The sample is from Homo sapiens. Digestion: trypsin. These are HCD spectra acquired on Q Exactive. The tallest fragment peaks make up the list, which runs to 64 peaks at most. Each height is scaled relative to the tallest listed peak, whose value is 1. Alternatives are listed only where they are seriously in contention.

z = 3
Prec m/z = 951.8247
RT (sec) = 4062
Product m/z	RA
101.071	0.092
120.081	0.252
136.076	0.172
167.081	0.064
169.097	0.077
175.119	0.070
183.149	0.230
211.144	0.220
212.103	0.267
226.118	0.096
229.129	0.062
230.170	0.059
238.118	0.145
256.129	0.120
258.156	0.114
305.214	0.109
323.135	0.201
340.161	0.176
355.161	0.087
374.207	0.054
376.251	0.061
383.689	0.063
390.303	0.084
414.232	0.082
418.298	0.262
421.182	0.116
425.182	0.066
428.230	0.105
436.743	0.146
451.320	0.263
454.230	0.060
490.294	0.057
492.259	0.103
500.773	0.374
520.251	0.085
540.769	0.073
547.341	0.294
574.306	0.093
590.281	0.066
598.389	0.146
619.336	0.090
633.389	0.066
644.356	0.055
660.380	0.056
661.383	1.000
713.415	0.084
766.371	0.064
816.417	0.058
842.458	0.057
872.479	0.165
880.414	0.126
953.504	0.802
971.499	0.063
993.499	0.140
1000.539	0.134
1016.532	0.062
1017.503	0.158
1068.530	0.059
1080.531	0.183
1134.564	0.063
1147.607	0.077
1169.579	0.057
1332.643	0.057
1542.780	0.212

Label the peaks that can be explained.
451.320	y_1 +K[TMTpro]
598.389	y_2 +F
713.415	y_3 +D
842.458	y_4 +E
971.499	y_5 +E
1134.564	y_6 +Y
376.251	b_1 +[TMTpro]-A
490.294	b_2 +N
619.336	b_3 +E
766.371	b_4 +M[Oxidation]
880.414	b_5 +N
993.499	b_6 +I
1080.531	b_7 +S
816.417	b_5-CH4SO
1016.532	b_7-CH4SO
238.118	internal-SPA-H2O
256.129	internal-SPA
120.081	imm(F)
136.076	imm(Y)
305.214	cleaved tag

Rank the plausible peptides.
[TMTpro]-ANEM[Oxidation]NISPASLASLYEEDFK[TMTpro], secure

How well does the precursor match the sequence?
Calculated m/z 951.8206 implies an error of +4.3 ppm.

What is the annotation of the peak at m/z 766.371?
m/z: 766.371 | Ion: b_4 | Description: the first 4 residues (ANEM), charge 1+